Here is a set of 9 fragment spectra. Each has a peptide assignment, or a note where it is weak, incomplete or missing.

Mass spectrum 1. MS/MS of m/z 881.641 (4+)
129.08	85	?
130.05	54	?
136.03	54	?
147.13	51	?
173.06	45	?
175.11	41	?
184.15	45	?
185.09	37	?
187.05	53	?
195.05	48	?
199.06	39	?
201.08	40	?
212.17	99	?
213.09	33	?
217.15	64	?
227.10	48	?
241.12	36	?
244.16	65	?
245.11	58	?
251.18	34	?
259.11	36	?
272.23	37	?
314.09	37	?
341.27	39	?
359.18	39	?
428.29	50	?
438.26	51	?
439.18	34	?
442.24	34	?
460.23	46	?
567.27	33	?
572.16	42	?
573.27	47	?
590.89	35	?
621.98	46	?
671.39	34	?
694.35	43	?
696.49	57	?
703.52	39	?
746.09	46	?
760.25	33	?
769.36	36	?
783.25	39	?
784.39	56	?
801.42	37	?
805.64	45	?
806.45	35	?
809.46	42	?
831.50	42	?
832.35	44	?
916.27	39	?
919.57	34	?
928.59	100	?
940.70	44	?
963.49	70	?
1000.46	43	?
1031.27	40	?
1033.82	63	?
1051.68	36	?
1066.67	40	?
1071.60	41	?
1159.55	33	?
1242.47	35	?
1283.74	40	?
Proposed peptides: unknown

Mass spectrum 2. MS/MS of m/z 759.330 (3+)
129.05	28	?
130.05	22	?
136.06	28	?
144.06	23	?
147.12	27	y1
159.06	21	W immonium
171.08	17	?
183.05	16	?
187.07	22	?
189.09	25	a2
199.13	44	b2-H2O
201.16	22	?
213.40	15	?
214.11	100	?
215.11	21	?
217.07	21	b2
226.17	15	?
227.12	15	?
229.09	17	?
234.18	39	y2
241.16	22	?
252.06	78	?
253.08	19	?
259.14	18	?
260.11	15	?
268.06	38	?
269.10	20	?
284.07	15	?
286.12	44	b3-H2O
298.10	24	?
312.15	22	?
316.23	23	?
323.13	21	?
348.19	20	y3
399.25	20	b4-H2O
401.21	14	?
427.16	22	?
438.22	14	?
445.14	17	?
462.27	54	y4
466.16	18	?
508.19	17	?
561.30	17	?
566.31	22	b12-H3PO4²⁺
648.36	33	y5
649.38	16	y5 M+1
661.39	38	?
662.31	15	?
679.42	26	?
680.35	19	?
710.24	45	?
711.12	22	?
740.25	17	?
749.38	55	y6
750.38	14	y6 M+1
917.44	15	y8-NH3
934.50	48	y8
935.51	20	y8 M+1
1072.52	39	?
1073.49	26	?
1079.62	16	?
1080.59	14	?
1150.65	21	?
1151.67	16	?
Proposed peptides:
1) DTSLTSGS(+79.97)PTSDLGQTWNNSK: 50%
2) DTSLTSGSPTS(+79.97)DLGQTWNNSK: 20%
3) DTSLTSGSPT(+79.97)SDLGQTWNNSK: 10%
4) DTS(+79.97)LTSGSPTSDLGQTWNNSK: 5%

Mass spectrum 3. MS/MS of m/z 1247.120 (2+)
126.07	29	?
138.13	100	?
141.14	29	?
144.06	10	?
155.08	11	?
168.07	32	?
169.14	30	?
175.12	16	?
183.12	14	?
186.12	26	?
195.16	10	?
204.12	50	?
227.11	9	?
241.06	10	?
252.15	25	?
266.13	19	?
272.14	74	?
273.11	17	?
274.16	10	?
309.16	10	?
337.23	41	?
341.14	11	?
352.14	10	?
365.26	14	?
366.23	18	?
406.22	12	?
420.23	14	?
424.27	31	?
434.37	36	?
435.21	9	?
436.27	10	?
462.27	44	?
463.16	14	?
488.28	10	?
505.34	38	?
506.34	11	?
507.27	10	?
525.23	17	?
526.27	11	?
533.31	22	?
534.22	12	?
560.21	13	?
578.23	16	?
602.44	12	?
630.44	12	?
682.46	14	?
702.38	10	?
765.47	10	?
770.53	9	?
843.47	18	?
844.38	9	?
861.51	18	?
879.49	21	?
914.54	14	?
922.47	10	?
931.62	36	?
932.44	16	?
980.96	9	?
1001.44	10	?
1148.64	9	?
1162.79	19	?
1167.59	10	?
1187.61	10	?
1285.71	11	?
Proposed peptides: none found

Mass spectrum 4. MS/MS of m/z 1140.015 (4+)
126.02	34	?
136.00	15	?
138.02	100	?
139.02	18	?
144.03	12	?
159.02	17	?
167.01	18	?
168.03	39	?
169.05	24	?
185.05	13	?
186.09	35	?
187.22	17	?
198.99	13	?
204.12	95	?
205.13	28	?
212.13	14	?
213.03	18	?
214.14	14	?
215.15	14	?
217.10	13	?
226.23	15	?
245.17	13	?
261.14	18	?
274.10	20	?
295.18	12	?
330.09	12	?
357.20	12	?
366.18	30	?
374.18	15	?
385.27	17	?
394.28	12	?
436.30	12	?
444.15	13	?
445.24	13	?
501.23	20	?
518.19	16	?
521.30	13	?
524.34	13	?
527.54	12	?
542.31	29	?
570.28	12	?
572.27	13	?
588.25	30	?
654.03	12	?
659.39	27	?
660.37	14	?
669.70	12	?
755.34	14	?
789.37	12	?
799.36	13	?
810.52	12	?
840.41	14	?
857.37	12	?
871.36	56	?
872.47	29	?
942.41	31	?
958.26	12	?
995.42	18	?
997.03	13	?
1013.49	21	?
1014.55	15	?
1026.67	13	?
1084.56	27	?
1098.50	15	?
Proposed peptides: none found

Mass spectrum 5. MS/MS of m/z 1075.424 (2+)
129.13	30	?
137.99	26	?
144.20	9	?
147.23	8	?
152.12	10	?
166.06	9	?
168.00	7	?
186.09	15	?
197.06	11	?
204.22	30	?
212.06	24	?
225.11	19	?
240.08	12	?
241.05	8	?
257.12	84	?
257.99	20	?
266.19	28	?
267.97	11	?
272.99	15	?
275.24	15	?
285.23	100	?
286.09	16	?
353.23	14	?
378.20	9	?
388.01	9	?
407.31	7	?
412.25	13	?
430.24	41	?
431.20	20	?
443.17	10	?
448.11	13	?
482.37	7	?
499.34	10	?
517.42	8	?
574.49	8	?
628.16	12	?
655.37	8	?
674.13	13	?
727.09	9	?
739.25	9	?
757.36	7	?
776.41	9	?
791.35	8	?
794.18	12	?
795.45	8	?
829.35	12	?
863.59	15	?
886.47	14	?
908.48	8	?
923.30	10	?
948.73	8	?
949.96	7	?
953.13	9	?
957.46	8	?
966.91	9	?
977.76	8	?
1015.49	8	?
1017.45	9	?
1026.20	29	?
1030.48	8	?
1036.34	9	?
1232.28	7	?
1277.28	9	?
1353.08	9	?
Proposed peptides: no peptide assigned

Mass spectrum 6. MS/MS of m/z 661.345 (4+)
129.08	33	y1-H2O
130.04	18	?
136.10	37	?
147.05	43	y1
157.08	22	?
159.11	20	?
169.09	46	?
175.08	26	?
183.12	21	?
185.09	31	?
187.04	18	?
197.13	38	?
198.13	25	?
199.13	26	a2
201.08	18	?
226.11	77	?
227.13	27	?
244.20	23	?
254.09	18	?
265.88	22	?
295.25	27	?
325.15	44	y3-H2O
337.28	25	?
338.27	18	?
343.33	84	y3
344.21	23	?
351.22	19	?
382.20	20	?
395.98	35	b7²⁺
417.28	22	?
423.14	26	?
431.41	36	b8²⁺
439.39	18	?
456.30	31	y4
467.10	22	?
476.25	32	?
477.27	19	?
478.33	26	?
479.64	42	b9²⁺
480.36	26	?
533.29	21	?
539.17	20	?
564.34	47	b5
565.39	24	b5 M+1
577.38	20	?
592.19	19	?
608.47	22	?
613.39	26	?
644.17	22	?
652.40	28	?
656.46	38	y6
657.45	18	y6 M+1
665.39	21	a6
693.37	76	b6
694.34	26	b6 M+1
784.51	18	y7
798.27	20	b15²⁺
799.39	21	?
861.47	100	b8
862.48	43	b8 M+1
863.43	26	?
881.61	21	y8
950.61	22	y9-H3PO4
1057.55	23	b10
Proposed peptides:
1) LLEHAEPAPVQPQPSS(+79.97)PQTVLPVK: 75%
2) LLEHAEPAPVQPQPS(+79.97)SPQTVLPVK: 20%

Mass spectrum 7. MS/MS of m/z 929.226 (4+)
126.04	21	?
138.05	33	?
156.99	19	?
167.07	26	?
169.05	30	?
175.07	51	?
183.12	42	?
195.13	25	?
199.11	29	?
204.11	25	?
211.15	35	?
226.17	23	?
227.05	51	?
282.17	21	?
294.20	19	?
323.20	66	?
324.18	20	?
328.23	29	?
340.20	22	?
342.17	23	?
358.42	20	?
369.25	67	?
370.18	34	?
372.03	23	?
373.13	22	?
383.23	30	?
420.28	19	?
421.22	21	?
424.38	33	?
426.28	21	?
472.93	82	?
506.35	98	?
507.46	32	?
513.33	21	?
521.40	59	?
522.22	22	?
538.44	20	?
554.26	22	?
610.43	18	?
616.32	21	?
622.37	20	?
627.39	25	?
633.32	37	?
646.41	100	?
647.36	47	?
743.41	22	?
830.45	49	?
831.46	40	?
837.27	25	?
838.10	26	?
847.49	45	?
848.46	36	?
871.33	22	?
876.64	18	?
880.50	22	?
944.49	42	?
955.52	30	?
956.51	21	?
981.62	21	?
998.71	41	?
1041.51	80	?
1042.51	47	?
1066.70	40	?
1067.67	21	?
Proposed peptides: none found

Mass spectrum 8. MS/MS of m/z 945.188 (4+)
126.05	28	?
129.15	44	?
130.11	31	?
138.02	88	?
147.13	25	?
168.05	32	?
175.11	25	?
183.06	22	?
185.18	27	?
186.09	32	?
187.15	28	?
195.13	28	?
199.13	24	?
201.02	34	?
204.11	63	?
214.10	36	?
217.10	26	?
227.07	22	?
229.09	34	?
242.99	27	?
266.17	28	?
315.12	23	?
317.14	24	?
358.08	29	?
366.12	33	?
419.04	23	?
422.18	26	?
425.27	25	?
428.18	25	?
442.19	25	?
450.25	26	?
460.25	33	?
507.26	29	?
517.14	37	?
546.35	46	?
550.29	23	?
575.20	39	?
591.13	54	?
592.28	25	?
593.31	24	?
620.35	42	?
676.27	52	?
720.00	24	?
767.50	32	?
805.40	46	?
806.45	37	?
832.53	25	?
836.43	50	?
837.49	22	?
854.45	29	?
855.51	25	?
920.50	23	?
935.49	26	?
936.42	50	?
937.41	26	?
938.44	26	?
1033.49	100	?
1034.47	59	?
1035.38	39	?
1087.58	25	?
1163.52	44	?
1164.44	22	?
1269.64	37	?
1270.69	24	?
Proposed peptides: not identified

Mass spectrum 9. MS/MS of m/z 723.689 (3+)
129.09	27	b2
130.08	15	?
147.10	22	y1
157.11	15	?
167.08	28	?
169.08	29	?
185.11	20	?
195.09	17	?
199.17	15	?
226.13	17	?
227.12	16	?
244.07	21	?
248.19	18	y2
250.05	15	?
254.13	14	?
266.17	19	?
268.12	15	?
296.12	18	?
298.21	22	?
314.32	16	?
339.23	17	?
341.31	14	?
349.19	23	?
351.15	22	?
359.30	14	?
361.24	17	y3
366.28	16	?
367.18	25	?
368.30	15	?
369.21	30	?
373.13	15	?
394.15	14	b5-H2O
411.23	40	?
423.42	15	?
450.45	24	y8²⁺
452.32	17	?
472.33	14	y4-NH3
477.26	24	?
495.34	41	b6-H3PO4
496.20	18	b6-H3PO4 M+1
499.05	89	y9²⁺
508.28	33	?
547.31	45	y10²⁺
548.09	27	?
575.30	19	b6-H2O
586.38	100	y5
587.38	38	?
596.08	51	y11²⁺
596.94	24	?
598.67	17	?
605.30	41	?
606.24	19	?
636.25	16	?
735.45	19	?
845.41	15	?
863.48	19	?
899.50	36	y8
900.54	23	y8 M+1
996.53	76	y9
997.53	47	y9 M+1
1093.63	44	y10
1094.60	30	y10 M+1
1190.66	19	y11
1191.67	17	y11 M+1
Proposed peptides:
1) GASPVT(+79.97)PSTTPPPPTDPQLTK: 40%
2) GAS(+79.97)PVTPSTTPPPPTDPQLTK: 25%
3) GASPVTPSTT(+79.97)PPPPTDPQLTK: 20%
4) GASPVTPST(+79.97)TPPPPTDPQLTK: 5%

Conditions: Organism: Mus musculus. Which instrument? Orbitrap Fusion Lumos. Expect fragment mass errors of up to 0.5 m/z.